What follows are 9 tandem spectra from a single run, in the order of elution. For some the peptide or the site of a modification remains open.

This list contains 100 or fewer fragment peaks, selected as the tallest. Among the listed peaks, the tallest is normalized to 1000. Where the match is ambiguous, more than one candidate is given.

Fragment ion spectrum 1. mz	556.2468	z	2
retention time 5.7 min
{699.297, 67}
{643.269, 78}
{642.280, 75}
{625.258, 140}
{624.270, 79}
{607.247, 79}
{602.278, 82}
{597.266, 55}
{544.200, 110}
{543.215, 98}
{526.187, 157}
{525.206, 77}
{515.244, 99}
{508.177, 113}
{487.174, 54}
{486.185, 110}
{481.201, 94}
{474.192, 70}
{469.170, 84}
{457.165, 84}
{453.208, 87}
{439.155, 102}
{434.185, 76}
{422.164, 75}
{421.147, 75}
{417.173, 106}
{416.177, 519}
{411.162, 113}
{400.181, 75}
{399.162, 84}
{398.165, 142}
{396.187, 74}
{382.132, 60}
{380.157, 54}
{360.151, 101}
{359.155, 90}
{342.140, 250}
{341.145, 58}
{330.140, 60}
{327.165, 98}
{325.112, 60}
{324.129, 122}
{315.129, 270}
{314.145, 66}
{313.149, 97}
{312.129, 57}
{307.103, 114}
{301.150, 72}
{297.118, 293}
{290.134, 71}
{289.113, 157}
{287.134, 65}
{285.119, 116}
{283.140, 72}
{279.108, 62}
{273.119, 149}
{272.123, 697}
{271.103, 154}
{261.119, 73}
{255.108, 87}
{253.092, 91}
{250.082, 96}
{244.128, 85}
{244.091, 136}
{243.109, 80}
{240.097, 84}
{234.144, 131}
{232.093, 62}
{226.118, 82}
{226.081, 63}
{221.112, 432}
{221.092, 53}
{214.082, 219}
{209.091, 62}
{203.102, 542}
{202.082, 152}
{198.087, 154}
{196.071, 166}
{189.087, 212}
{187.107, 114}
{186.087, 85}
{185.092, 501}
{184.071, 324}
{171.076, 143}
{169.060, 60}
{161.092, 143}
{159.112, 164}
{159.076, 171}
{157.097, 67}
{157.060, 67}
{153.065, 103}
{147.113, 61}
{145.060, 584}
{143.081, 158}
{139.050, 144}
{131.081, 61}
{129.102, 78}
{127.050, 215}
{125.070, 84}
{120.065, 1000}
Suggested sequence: GSGSANSVGSSTT
Assignment confidence: 0.99
Intensity explained: 39% | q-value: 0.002 | Order not fixed by the main ion series: G1-S2, S7-S11
Fragment ions: [(120.065, "y1+"), (127.050, "b2-H2O+"), (145.060, "b2+"), (184.071, "b3-H2O+"), (202.082, "b3+"), (203.102, "y2-H2O+"), (214.082, "internal SGS-H2O"), (221.112, "y2+"), (226.118, "internal SVG-H2O"), (232.093, "internal SGS"), (244.128, "internal SVG"), (255.108, "internal SAN-H2O"), (261.119, "a4+"), (271.103, "b4-H2O+"), (273.119, "internal SAN"), (283.140, "internal NSV-H2O"), (289.113, "b4+"), (290.134, "y3-H2O+"), (301.150, "internal NSV"), (330.140, "internal GSAN"), (342.140, "b5-H2O+"), (360.151, "b5+"), (434.185, "y5-H2O+"), (457.165, "b6-NH3+"), (474.192, "b6+"), (543.215, "b7-H2O+"), (544.200, "b7-NH3+"), (642.280, "b8-H2O+"), (643.269, "b8-NH3+"), (699.297, "b9-H2O+")]

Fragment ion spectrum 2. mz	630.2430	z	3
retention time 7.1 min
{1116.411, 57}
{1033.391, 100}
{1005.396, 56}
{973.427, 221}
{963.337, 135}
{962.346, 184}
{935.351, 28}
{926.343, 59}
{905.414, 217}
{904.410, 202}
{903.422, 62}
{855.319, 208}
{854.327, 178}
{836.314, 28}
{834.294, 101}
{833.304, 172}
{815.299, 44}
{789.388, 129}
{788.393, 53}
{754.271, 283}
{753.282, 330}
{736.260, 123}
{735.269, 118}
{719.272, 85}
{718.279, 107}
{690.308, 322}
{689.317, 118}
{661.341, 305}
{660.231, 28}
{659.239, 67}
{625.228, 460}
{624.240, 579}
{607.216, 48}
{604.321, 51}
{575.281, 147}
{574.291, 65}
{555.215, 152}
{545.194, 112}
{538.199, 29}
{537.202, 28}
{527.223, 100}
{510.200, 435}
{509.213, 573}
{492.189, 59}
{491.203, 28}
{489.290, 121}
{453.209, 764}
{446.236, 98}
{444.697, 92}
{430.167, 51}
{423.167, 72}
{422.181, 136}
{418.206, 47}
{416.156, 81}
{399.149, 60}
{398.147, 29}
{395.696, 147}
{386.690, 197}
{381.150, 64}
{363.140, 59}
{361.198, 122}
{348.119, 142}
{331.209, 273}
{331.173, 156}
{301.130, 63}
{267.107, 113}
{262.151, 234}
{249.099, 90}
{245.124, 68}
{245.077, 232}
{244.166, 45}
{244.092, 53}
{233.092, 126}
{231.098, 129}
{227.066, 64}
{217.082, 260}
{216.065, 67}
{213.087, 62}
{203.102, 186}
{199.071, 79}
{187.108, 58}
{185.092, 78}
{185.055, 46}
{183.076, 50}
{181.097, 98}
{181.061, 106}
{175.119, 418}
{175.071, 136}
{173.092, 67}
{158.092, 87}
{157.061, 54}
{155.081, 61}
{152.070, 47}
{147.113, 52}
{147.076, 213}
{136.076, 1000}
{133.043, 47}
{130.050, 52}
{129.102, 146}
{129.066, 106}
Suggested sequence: SSNEHYDEATEDSC[Carbamidomethyl]SR picked at isotope +2
Assignment confidence: 0.99
Intensity explained: 39% | Order not fixed by the main ion series: N3-H5
Fragment ions: [(133.043, "imm. C(cam)"), (136.076, "imm. Y"), (147.076, "a2+"), (157.061, "b2-H2O+"), (158.092, "y1-NH3+"), (175.071, "b2+"), (175.119, "y1+"), (245.124, "y2-NH3+"), (262.151, "y2+"), (363.140, "internal NEH-H2O"), (381.150, "internal NEH"), (416.156, "internal HYD"), (422.181, "y3+"), (491.203, "y4-H2O+"), (492.189, "y4-NH3+"), (509.213, "y4+"), (527.223, "a5+"), (537.202, "b5-H2O+"), (545.194, "internal EHYD"), (555.215, "b5+"), (607.216, "y5-NH3+"), (624.240, "y5+"), (718.279, "b6+"), (736.260, "y6-NH3+"), (753.282, "y6+"), (815.299, "b7-H2O+"), (833.304, "b7+"), (836.314, "y7-H2O+"), (854.327, "y7+"), (962.346, "b8+"), (1005.396, "a9+"), (1033.391, "b9+")]

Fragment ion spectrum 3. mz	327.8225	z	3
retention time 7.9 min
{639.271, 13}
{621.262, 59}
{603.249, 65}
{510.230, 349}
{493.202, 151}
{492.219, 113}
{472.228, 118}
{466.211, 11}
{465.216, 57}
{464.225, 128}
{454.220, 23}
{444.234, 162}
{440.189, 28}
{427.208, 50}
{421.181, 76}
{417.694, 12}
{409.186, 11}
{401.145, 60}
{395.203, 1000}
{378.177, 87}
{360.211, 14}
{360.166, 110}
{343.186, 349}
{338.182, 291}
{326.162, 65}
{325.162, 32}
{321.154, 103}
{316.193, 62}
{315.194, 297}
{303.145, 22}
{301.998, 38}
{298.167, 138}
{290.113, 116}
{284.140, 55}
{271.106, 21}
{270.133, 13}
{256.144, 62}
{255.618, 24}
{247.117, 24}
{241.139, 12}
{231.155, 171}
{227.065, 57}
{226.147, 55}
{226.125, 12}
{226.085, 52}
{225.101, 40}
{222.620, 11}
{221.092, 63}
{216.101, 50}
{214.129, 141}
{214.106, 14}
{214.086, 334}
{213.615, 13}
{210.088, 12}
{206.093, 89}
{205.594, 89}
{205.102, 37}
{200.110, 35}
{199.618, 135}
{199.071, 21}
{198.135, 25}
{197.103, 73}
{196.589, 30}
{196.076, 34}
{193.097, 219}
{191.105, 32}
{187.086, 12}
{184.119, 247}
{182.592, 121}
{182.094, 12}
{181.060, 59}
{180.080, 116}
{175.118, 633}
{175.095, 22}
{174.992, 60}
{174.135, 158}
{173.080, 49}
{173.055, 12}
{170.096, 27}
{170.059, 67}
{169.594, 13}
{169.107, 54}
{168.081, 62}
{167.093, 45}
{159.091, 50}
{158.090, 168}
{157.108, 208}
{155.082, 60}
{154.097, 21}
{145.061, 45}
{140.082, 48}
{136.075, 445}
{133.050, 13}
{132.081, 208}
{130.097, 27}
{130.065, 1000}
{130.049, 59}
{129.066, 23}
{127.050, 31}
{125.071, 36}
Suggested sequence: RWEN[Deamidated]GYR
Assignment confidence: 0.99
Intensity explained: 48% | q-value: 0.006 | Order not fixed by the main ion series: R1-W2
Fragment ions: [(136.075, "imm. Y"), (145.061, "internal N[Deamidated]G-CO"), (157.108, "y1-H2O+"), (158.090, "y1-NH3+"), (159.091, "imm. W"), (169.594, "y2++"), (173.055, "internal N[Deamidated]G"), (175.118, "y1+"), (193.097, "internal GY-CO"), (221.092, "internal GY"), (255.618, "y4++"), (315.194, "a2+"), (321.154, "y2-NH3+"), (326.162, "b2-NH3+"), (338.182, "y2+"), (343.186, "b2+"), (378.177, "y3-NH3+"), (395.203, "y3+"), (444.234, "a3+"), (454.220, "b3-H2O+"), (472.228, "b3+"), (492.219, "y4-H2O+"), (493.202, "y4-NH3+"), (510.230, "y4+"), (621.262, "y5-H2O+"), (639.271, "y5+")]

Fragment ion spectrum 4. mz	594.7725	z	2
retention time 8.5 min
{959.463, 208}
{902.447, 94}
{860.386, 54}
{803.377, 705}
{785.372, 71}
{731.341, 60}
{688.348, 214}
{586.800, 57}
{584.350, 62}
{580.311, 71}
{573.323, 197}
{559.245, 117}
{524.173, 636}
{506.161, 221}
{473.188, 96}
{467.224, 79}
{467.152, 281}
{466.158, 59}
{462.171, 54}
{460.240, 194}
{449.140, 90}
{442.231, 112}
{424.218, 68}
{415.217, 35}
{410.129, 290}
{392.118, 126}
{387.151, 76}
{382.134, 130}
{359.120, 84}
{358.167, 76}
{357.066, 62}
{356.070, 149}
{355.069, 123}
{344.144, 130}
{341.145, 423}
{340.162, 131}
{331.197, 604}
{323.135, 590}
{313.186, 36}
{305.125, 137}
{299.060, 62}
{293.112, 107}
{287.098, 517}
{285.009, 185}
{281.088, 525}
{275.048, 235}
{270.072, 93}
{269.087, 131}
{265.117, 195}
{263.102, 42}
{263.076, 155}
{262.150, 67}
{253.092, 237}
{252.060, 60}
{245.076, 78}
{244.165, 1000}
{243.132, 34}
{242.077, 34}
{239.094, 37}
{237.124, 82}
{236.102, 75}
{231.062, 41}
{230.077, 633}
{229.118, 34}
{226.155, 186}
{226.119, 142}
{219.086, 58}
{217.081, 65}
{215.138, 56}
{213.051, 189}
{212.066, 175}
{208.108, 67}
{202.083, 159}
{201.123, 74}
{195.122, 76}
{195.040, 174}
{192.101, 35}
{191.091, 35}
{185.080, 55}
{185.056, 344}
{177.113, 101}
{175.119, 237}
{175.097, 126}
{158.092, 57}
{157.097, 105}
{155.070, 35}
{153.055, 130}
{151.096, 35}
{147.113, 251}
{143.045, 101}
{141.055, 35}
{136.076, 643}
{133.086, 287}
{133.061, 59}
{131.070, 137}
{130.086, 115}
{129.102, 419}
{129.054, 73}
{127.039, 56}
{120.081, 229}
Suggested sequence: DNGVDDIESPK
Assignment confidence: 0.99
Intensity explained: 39% | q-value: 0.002 | Order not fixed by the main ion series: D1-N2
Fragment ions: [(129.102, "y1-H2O+"), (130.086, "y1-NH3+"), (147.113, "y1+"), (202.083, "a2+"), (212.066, "b2-H2O+"), (213.051, "b2-NH3+"), (226.155, "y2-H2O+"), (230.077, "b2+"), (244.165, "y2+"), (269.087, "b3-H2O+"), (270.072, "b3-NH3+"), (287.098, "b3+"), (313.186, "y3-H2O+"), (331.197, "y3+"), (344.144, "internal DDI"), (387.151, "internal GVDD"), (442.231, "y4-H2O+"), (460.240, "y4+"), (473.188, "internal DDIE"), (573.323, "y5+"), (688.348, "y6+"), (785.372, "y7-H2O+"), (803.377, "y7+"), (902.447, "y8+"), (959.463, "y9+")]

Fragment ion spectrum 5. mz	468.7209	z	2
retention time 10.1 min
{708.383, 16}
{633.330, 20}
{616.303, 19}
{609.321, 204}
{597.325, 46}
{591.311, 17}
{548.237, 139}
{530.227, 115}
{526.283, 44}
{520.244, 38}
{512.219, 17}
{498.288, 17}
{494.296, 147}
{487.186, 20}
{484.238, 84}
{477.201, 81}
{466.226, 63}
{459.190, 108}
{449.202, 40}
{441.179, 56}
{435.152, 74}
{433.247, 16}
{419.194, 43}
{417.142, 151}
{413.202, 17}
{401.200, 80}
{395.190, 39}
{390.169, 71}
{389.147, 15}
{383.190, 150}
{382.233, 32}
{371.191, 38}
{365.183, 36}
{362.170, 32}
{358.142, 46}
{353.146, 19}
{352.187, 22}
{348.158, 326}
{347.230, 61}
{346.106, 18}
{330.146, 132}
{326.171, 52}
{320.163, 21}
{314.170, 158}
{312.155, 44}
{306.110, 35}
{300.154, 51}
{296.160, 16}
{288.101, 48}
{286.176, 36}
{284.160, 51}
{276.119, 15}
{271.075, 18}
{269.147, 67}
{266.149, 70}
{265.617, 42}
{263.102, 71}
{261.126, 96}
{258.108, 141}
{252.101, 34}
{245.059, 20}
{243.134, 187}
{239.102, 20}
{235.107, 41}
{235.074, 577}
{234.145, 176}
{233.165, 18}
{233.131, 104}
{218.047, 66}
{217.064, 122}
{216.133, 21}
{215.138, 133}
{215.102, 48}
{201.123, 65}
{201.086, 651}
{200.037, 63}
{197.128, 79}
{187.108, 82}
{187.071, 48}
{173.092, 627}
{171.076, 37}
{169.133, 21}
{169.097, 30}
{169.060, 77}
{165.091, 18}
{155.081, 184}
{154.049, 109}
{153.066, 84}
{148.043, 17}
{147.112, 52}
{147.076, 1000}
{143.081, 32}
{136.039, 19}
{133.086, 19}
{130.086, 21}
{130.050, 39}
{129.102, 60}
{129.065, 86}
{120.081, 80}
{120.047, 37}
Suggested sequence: AEISM[Oxidation]LEGA
Assignment confidence: 0.99
Intensity explained: 46% | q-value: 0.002 | Order not fixed by the main ion series: A1-E2, G8-A9
Fragment ions: [(129.065, "y2-H2O+"), (147.076, "y2+"), (173.092, "a2+"), (201.086, "b2+"), (258.108, "y3-H2O+"), (276.119, "y3+"), (286.176, "a3+"), (296.160, "b3-H2O+"), (300.154, "internal LEG"), (314.170, "b3+"), (330.146, "internal ISM[Oxidation]-H2O"), (348.158, "internal ISM[Oxidation]"), (371.191, "y4-H2O+"), (383.190, "b4-H2O+"), (390.169, "internal M[Oxidation]LE"), (401.200, "b4+"), (477.201, "internal EISM[Oxidation]"), (484.238, "b5-CH4SO+"), (520.244, "a5+"), (530.227, "b5-H2O+"), (548.237, "b5+"), (597.325, "b6-CH4SO+")]

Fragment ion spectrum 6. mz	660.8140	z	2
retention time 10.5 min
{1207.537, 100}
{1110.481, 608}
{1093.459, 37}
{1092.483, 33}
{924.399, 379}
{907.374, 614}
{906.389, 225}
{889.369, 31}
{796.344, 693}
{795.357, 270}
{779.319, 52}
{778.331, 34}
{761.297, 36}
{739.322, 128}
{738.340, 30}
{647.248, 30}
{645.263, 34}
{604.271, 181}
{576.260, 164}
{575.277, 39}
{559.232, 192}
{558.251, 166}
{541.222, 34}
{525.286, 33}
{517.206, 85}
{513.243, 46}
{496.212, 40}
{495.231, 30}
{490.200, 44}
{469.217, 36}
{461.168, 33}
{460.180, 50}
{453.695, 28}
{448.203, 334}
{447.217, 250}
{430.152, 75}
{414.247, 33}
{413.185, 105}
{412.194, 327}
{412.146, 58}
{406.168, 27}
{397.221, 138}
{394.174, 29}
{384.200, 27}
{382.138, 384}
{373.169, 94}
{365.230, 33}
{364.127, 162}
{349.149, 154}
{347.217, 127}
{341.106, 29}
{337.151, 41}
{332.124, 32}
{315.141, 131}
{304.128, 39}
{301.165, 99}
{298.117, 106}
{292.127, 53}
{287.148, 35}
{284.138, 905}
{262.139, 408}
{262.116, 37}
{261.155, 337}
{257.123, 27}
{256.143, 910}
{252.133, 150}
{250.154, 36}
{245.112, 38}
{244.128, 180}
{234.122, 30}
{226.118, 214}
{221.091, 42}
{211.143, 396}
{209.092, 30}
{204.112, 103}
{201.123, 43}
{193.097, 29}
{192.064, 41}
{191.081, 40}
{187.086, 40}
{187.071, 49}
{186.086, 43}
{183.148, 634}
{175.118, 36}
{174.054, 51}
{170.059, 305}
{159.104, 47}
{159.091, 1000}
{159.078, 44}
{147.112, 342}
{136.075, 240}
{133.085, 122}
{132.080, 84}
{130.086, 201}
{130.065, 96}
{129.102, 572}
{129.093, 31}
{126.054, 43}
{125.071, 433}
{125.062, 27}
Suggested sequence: LPWQGYQGEN[Deamidated]K
Assignment confidence: 0.95
Intensity explained: 68% | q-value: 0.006 | Order not fixed by the main ion series: G8-E9
Fragment ions: [(129.102, "y1-H2O+"), (130.086, "y1-NH3+"), (136.075, "imm. Y"), (147.112, "y1+"), (159.091, "imm. W"), (183.148, "a2+"), (186.086, "internal QG"), (187.071, "internal GE"), (193.097, "internal GY-CO"), (211.143, "b2+"), (221.091, "internal GY"), (244.128, "y2-H2O+"), (245.112, "y2-NH3+"), (256.143, "internal PW-CO"), (262.139, "y2+"), (284.138, "internal PW"), (292.127, "internal YQ"), (349.149, "internal QGY"), (373.169, "y3-H2O+"), (397.221, "b3+"), (406.168, "internal GYQG"), (412.194, "internal PWQ"), (430.152, "internal QGEN[Deamidated]"), (448.203, "y4+"), (453.695, "y8-H2O++"), (469.217, "internal PWQG"), (558.251, "y5-H2O+"), (559.232, "y5-NH3+"), (576.260, "y5+"), (604.271, "y10++"), (739.322, "y6+"), (778.331, "y7-H2O+"), (779.319, "y7-NH3+"), (796.344, "y7+"), (906.389, "y8-H2O+"), (907.374, "y8-NH3+"), (924.399, "y8+"), (1093.459, "y9-NH3+"), (1110.481, "y9+"), (1207.537, "y10+")]

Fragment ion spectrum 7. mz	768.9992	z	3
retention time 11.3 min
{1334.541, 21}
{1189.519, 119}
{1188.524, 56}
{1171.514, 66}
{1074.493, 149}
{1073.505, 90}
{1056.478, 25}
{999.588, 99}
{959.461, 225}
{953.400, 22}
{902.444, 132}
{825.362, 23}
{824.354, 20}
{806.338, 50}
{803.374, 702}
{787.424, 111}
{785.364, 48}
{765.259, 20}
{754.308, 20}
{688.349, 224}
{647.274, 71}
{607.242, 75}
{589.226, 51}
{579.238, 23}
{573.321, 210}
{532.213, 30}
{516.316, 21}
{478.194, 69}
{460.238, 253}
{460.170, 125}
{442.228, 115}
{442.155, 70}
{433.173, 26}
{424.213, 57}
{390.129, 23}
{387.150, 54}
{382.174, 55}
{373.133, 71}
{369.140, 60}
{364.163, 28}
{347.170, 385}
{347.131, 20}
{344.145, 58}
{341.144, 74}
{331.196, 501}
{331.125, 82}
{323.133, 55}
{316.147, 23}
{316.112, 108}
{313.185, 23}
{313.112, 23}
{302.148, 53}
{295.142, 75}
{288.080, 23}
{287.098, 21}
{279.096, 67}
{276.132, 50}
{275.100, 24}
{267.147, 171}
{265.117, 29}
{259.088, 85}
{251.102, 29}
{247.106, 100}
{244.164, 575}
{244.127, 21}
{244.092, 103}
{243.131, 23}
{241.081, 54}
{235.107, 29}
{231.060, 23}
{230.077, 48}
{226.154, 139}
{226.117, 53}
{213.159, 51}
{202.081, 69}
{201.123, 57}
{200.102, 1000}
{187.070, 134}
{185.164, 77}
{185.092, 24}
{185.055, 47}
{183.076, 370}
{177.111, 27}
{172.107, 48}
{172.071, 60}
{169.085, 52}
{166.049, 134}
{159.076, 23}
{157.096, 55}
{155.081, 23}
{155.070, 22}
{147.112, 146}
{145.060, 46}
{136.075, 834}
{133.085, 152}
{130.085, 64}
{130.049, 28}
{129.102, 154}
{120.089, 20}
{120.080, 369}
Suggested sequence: AQFFSGGEEYDN[Deamidated]GVDDIESPK
Assignment confidence: 0.90
Intensity explained: 76% | Order not fixed by the main ion series: A1-Q2, F4-E8
Fragment ions: [(120.080, "imm. F"), (129.102, "y1-H2O+"), (130.085, "y1-NH3+"), (136.075, "imm. Y"), (145.060, "internal SG"), (147.112, "y1+"), (157.096, "y3-H2O++"), (159.076, "internal GE-CO"), (172.107, "a2+"), (183.076, "b2-NH3+"), (185.092, "internal SP"), (187.070, "internal GE"), (200.102, "b2+"), (202.081, "internal SGG"), (226.154, "y2-H2O+"), (231.060, "internal DN[Deamidated]"), (235.107, "internal FS"), (243.131, "internal IE"), (244.092, "internal GGE"), (244.164, "y2+"), (251.102, "internal YD-CO"), (267.147, "internal FF-CO"), (276.132, "internal QF"), (279.096, "internal YD"), (288.080, "internal DN[Deamidated]G"), (295.142, "internal FF"), (313.185, "y3-H2O+"), (316.112, "internal GEE"), (331.125, "internal SGGE"), (331.196, "y3+"), (344.145, "internal DDI"), (347.170, "b3+"), (364.163, "internal FFS-H2O"), (373.133, "internal GGEE"), (382.174, "internal FFS"), (387.150, "internal DN[Deamidated]GV"), (442.228, "y4-H2O+"), (460.238, "y4+"), (573.321, "y5+"), (688.349, "y6+"), (785.364, "y7-H2O+"), (803.374, "y7+"), (806.338, "b8-H2O+"), (824.354, "b8+"), (902.444, "y8+"), (953.400, "b9+"), (959.461, "y9+"), (1056.478, "y10-H2O+"), (1074.493, "y10+"), (1171.514, "y11-H2O+"), (1189.519, "y11+")]

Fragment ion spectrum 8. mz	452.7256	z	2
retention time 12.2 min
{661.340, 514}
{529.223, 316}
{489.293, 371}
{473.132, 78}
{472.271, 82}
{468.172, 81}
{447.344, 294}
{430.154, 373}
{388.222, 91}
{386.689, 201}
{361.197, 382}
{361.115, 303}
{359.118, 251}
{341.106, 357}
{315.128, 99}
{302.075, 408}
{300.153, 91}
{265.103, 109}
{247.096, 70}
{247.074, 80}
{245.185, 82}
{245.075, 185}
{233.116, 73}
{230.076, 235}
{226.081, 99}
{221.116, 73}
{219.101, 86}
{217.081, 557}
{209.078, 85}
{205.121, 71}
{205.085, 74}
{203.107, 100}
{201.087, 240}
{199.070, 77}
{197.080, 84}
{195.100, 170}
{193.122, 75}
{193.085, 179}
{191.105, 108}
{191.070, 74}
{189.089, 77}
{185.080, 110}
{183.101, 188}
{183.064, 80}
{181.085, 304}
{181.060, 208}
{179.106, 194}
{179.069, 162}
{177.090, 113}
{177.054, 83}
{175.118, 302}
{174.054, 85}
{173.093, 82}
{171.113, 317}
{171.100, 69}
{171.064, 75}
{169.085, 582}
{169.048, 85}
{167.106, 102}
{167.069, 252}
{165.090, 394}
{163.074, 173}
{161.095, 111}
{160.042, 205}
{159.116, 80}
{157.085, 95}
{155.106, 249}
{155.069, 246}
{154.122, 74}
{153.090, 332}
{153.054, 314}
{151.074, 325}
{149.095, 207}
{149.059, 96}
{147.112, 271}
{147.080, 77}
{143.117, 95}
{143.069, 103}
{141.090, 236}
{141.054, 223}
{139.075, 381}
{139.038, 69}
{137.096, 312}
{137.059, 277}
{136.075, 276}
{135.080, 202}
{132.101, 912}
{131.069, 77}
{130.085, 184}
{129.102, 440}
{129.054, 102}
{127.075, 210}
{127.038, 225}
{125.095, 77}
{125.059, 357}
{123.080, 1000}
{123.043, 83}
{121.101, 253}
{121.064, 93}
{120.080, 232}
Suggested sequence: VAENDMLL
Assignment confidence: 0.60
Fragment ions: [(132.101, "y1+"), (143.117, "a2+"), (171.113, "b2+"), (245.185, "y2+"), (300.153, "b3+"), (529.223, "b5+")]

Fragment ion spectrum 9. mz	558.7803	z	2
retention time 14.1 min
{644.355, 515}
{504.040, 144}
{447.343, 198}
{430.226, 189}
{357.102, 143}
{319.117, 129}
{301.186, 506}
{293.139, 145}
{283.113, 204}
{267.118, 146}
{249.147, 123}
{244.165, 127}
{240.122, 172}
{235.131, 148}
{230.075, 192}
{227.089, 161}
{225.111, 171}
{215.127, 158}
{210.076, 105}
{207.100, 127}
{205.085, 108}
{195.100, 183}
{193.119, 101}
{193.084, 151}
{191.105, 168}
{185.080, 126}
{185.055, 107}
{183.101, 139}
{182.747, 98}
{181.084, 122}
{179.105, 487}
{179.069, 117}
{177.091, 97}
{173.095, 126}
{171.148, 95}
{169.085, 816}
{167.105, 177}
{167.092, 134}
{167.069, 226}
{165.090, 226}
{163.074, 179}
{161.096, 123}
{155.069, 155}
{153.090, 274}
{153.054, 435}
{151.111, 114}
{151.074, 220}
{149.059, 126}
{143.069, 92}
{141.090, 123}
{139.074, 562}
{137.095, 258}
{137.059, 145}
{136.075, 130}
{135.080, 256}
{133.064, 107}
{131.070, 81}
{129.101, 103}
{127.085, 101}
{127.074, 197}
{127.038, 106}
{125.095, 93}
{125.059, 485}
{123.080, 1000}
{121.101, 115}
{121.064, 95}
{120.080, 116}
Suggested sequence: DNSGVTLEGPK
Assignment confidence: 0.70
Fragment ions: [(129.101, "y1-H2O+"), (230.075, "b2+"), (244.165, "y2+"), (301.186, "y3+"), (357.102, "b4-NH3+"), (430.226, "y4+"), (644.355, "y6+")]

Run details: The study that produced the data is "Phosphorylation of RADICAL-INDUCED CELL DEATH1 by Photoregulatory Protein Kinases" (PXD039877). Organism(s): Arabidopsis thaliana. Sample conditions: material: recombinant GST-RCD1 protein; treatment: in vitro kinase assay with GST-PPK4; extract: TiO2 phosphopeptide enrichment. The protein sample was treated with trypsin for digestion. Fragment spectra were generated by HCD and measured on Q Exactive HF.